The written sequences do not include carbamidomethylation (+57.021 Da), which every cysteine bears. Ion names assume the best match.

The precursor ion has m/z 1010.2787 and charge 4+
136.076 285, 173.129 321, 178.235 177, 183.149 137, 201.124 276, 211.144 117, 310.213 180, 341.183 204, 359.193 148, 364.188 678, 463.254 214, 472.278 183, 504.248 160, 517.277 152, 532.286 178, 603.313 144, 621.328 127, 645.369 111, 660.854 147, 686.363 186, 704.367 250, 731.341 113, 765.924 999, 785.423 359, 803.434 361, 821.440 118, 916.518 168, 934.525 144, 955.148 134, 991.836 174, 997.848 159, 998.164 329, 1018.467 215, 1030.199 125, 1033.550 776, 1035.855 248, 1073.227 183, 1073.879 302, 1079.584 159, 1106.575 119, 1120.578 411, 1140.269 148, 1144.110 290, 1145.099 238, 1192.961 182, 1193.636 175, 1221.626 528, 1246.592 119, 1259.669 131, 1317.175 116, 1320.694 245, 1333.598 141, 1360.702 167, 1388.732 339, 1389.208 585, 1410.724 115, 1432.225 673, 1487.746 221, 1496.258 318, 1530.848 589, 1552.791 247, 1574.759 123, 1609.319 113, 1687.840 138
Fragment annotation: 532.286 is y4; 645.369 is y5; 1033.550 is y8; 517.277 is y8++; 1120.578 is y9; 1221.626 is y10; 1320.694 is y11; 660.854 is y11++; 1530.848 is y13; 765.924 is y13++; 1079.584 is y19++; 1144.110 is y20++; 1193.636 is y21++; 1432.225 is y26++; 955.148 is y26+++; 1496.258 is y27++; 997.848 is y27+++; 1552.791 is y28++; 1609.319 is y29++; 1073.227 is y29+++; 201.124 is b2; 364.188 is b3; 463.254 is b4; 621.328 is b6; 821.440 is b8; 934.525 is b9; 1487.746 is y27-NH3++; 603.313 is b6-H2O; 704.367 is b7-H2O; 803.434 is b8-H2O; 916.518 is b9-H2O; 1388.732 is b14-H2O; 173.129 is a2; 183.149 is internal IP-CO; 211.144 is internal IP; 310.213 is internal PIV; 359.193 is internal VSAT; 136.076 is Y immonium
What it could be:
* SIYVSATVILQSGSDMVEAERTGIPIVTSPYQIHFTK: 99%
Molecular formula: C181H289N45O57S
Calculated mass: 4037.0820 Da
Residues whose order the peaks leave open: S1-I2, S5-A6, T7-V8, S12-M16, A19-I24, P25-I26, P30-Q32, H34-K37

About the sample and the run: Species sampled: Mus musculus. The sample: strain: MIN6; material: small extracellular vesicles from beta cells; treatment: pro-inflammatory cytokines. Digestion enzyme: trypsin. Spectra were acquired by HCD fragmentation; the instrument was Orbitrap Fusion Lumos.